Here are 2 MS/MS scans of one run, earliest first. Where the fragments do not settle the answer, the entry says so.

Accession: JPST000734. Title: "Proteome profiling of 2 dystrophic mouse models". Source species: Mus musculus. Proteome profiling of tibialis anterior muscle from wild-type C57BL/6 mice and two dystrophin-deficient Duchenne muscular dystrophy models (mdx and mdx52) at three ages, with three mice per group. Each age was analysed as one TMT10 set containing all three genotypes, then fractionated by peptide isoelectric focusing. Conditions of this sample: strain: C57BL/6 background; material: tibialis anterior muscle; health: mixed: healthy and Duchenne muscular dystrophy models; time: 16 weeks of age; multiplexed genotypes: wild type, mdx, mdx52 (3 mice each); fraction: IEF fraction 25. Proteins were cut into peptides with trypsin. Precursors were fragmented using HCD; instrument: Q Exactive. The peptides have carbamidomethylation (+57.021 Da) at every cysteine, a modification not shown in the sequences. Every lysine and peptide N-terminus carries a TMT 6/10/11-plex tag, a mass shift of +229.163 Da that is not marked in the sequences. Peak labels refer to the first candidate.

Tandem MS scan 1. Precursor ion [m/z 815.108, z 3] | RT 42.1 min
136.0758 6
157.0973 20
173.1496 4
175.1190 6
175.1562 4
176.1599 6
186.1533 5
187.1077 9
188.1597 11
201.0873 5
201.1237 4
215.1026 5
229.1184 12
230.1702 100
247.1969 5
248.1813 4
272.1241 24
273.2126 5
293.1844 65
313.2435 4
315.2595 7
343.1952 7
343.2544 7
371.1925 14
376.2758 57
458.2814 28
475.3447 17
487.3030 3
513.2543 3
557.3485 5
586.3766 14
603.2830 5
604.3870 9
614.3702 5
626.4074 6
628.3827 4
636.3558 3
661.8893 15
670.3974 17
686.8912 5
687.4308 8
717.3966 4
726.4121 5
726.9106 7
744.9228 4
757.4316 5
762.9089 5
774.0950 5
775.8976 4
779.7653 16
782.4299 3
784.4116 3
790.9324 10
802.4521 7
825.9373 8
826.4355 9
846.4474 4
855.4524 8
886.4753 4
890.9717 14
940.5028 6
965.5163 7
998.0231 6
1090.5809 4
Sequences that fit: unassigned

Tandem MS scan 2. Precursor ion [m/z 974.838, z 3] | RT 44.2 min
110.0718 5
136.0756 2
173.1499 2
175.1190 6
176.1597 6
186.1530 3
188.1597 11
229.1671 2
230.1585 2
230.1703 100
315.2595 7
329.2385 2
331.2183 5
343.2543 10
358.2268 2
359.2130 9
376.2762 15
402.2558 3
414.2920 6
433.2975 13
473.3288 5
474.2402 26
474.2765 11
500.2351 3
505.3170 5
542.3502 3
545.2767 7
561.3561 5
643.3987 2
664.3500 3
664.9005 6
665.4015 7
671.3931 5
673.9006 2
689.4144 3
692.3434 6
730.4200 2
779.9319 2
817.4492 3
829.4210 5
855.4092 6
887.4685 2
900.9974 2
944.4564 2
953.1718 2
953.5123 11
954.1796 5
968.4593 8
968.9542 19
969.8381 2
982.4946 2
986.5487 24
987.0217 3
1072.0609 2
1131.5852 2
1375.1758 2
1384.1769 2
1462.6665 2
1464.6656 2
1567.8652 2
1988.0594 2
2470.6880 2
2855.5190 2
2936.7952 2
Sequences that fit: no reliable match